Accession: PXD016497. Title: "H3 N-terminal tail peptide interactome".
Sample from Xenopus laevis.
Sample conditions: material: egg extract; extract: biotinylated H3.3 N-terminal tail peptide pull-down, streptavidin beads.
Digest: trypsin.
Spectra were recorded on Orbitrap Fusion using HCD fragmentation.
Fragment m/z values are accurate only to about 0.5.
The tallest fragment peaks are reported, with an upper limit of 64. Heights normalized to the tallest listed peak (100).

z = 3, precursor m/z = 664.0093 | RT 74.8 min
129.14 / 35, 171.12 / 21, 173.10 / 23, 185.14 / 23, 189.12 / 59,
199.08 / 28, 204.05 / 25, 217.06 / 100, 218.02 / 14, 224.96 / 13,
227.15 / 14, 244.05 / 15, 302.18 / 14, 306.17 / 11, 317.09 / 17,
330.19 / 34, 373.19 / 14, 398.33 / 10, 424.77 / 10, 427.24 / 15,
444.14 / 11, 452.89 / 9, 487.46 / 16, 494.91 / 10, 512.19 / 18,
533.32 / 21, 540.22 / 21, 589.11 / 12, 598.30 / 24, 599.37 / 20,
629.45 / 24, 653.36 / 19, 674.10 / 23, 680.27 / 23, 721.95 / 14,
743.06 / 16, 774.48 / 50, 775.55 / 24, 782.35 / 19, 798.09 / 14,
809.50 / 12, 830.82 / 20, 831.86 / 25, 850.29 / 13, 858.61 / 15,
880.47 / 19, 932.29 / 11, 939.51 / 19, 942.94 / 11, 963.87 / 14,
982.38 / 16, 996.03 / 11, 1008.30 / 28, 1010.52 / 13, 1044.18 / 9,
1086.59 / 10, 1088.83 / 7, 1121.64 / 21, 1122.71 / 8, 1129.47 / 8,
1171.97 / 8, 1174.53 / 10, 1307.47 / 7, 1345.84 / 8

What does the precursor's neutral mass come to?
Multiplying (m/z − 1.00728) by 3 gives a neutral mass of 1989.006 Da.

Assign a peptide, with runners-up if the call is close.
1) SEIISDSHIQSIFTDIGK	0.99

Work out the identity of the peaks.
217.06  b(2)
189.12  a(2)
774.48  y(14)++
129.14  y(1)-H2O
330.19  b(3)
199.08  b(2)-H2O
204.05  y(2)
680.27  y(6)
1121.64  y(10)
533.32  y(5)
830.82  y(15)++
880.47  y(8)
512.19  b(5)-H2O
317.09  y(3)
982.38  b(9)
302.18  a(3)
1122.71  y(10) 13C
1345.84  y(12)

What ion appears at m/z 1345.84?
The identity of the m/z 1345.84 peak is y(12): the last 12 residues (SHIQSIFTDIGK), charge 1+.

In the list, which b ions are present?
b2, b3 and b9.

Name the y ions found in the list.
y2, y3, y5, y6, y8, y10, y12, y14 and y15.